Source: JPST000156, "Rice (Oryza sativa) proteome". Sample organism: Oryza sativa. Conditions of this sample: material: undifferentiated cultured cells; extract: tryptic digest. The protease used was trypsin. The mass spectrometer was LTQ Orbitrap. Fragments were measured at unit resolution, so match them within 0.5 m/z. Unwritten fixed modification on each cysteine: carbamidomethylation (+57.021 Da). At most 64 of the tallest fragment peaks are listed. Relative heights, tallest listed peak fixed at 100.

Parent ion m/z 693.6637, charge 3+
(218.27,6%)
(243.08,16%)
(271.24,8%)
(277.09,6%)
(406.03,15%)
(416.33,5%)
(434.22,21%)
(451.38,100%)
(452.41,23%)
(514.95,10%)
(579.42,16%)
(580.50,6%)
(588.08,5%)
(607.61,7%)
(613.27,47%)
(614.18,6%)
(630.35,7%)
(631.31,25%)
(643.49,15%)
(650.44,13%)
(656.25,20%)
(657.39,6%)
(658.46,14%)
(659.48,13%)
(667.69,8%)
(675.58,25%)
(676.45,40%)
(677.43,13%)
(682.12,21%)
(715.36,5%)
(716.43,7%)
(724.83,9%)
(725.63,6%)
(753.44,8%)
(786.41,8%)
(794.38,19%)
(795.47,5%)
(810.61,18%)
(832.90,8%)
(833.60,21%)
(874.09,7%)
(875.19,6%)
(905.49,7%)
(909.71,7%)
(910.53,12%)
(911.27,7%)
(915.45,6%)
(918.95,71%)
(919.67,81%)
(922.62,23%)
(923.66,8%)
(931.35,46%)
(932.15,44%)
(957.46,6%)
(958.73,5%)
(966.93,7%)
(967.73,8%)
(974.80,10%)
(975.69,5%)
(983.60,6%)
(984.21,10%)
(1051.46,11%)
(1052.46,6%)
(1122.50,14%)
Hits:
- LEGDNKYHAEQYGLQDAK (0.99)
Modified residues: none
Formula: C90H135N25O32
Calculated monoisotopic mass: 2077.9705 Da
Precursor error: -0.6 ppm
Bond coverage: 13 of 17
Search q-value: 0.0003
Observed mass: 2077.969 Da
Labelled peaks: 218.27 y2, 631.31 y6, 794.38 y7, 1051.46 y9, 1122.50 y10, 630.35 y11(2+), 832.90 y14(2+), 918.95 y16(2+), 983.60 y17(2+), 656.25 y17(3+), 243.08 b2, 957.46 b8, 514.95 b9(2+), 579.42 b10(2+), 643.49 b11(2+), 724.83 b12(2+), 753.44 b13(2+), 874.09 b15(2+), 931.35 b16(2+), 966.93 b17(2+), 905.49 y8-17, 613.27 y16(3+) or y6-18, 922.62 b16-18(2+) or y8, 795.47 y7+i, 1052.46 y9+i